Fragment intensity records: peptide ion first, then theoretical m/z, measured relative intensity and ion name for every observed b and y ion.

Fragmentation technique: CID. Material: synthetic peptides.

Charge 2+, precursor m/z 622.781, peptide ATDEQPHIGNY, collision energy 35
(182.081 1%) = y1
(288.119 4%) = b3
(296.124 2%) = y2
(302.148 1%) = y5++
(350.674 1%) = y6++
(353.146 2%) = y3
(390.170 1%) = b7++
(414.704 1%) = y7++
(417.162 14%) = b4
(446.712 1%) = b8++
(466.230 5%) = y4
(475.222 1%) = b9++
(479.225 1%) = y8++
(532.244 18%) = b10++
(536.738 15%) = y9++
(545.220 35%) = b5
(587.262 8%) = y10++
(603.289 5%) = y5
(642.273 1%) = b6
(700.341 100%) = y6
(779.332 5%) = b7
(828.400 22%) = y7
(892.416 6%) = b8
(949.437 2%) = b9
(957.442 10%) = y8
(1063.480 4%) = b10
(1072.469 22%) = y9
(1173.517 1%) = y10

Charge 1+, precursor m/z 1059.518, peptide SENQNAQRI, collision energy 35
(331.125 1%) = b3
(416.262 3%) = y3
(459.183 2%) = b4
(487.299 4%) = y4
(573.226 3%) = b5
(601.342 3%) = y5
(644.263 10%) = b6
(729.400 7%) = y6
(772.322 3%) = b7
(843.443 100%) = y7
(928.423 25%) = b8
(972.486 2%) = y8

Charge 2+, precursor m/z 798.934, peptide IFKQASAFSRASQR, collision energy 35
(261.160 10%) = b2
(303.178 11%) = y2
(389.255 8%) = b3
(390.210 24%) = y3
(426.228 5%) = y7++
(447.248 4%) = b8++
(461.247 63%) = y4
(505.262 10%) = y9++
(517.313 66%) = b4
(540.781 27%) = y10++
(588.350 24%) = b5
(604.333 3%) = b11++
(604.810 22%) = y11++
(617.348 8%) = y5
(647.849 17%) = b12++
(668.858 100%) = y12++
(675.382 19%) = b6
(704.380 22%) = y6
(711.878 33%) = b13++
(742.392 58%) = y13++
(746.420 29%) = b7
(851.448 16%) = y7
(893.488 12%) = b8
(922.485 17%) = y8
(980.520 6%) = b9
(1009.517 25%) = y9
(1080.554 26%) = y10
(1136.621 44%) = b10
(1207.658 18%) = b11
(1208.613 20%) = y11
(1294.690 21%) = b12
(1336.708 3%) = y12
(1422.749 99%) = b13
(1483.776 1%) = y13

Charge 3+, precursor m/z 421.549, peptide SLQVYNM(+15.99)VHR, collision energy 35
(175.119 1%) = y1
(201.123 12%) = b2
(206.127 1%) = y3++
(279.644 1%) = y4++
(312.178 1%) = y2
(329.182 5%) = b3
(336.666 3%) = y5++
(411.246 2%) = y3
(418.198 1%) = y6++
(428.250 1%) = b4
(467.732 26%) = y7++
(531.761 100%) = y8++
(558.282 2%) = y4
(588.303 1%) = y9++
(591.314 1%) = b5
(672.325 1%) = y5
(705.357 1%) = b6
(835.388 1%) = y6
(852.392 1%) = b7
(951.460 1%) = b8

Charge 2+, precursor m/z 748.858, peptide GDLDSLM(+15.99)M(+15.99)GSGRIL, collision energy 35
(245.186 4%) = y2
(286.140 2%) = b3
(375.202 1%) = y7++
(401.167 11%) = b4
(401.287 11%) = y3
(458.309 15%) = y4
(488.199 4%) = b5
(505.262 2%) = y9++
(545.341 6%) = y5
(548.778 3%) = y10++
(601.283 8%) = b6
(602.362 16%) = y6
(606.292 6%) = y11++
(626.768 83%) = b12++
(662.834 13%) = y12++
(683.310 100%) = b13++
(720.347 24%) = y13++
(748.318 1%) = b7
(895.354 7%) = b8
(896.433 22%) = y8
(952.375 7%) = b9
(1009.517 5%) = y9
(1039.407 8%) = b10
(1096.429 17%) = b11
(1096.549 17%) = y10
(1211.576 3%) = y11
(1252.530 17%) = b12
(1324.660 1%) = y12
(1365.614 1%) = b13

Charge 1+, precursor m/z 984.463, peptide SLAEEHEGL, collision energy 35
(318.166 1%) = y3
(401.203 1%) = b4
(455.225 18%) = y4
(530.246 1%) = b5
(584.267 8%) = y5
(667.305 36%) = b6
(713.310 9%) = y6
(784.347 15%) = y7
(796.347 100%) = b7
(853.369 29%) = b8
(897.431 1%) = y8

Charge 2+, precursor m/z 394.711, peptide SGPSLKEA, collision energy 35
(145.061 2%) = b2
(219.098 1%) = y2
(242.114 1%) = b3
(274.158 1%) = y5++
(285.666 1%) = b6++
(322.684 100%) = y6++
(329.146 2%) = b4
(347.193 4%) = y3
(350.187 2%) = b7++
(351.195 4%) = y7++
(442.230 3%) = b5
(460.277 4%) = y4
(547.309 4%) = y5
(570.325 2%) = b6
(644.361 5%) = y6
(699.367 3%) = b7
(701.383 1%) = y7

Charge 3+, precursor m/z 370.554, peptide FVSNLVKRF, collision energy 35
(166.086 1%) = y1
(225.645 1%) = y3++
(247.144 7%) = b2
(275.179 1%) = y4++
(331.721 1%) = y5++
(334.176 1%) = b3
(388.742 1%) = y6++
(394.737 1%) = b7++
(432.259 100%) = y7++
(448.219 1%) = b4
(450.282 1%) = y3
(472.787 1%) = b8++
(481.793 24%) = y8++
(549.351 1%) = y4
(561.303 1%) = b5
(660.372 1%) = b6
(662.435 1%) = y5
(776.478 1%) = y6
(788.466 1%) = b7
(863.510 1%) = y7

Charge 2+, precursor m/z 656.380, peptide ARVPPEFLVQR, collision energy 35
(228.146 30%) = b2
(261.163 1%) = b5++
(303.178 8%) = y2
(327.214 21%) = b3
(331.703 1%) = y5++
(396.224 2%) = y6++
(399.219 8%) = b7++
(402.246 5%) = y3
(424.267 2%) = b4
(444.751 16%) = y7++
(455.761 10%) = b8++
(493.277 90%) = y8++
(505.295 4%) = b9++
(515.330 8%) = y4
(521.319 4%) = b5
(542.811 5%) = y9++
(569.324 3%) = b10++
(620.862 6%) = y10++
(650.362 24%) = b6
(662.398 33%) = y5
(791.441 6%) = y6
(797.430 17%) = b7
(888.494 25%) = y7
(910.515 20%) = b8
(985.547 100%) = y8
(1009.583 26%) = b9
(1084.615 48%) = y9
(1137.641 27%) = b10

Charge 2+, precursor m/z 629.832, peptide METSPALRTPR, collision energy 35
(175.119 1%) = y1
(261.090 11%) = b2
(272.172 7%) = y2
(321.706 2%) = y5++
(357.224 4%) = y6++
(362.138 6%) = b3
(373.219 8%) = y3
(405.751 12%) = y7++
(449.170 8%) = b4
(449.267 8%) = y8++
(494.250 1%) = b9++
(499.791 100%) = y9++
(529.320 3%) = y4
(542.776 4%) = b10++
(546.223 1%) = b5
(564.312 6%) = y10++
(617.260 2%) = b6
(642.405 1%) = y5
(713.442 1%) = y6
(730.344 1%) = b7
(810.494 8%) = y7
(886.445 8%) = b8
(897.526 2%) = y8
(987.493 6%) = b9
(998.574 3%) = y9
(1084.546 4%) = b10
(1127.617 1%) = y10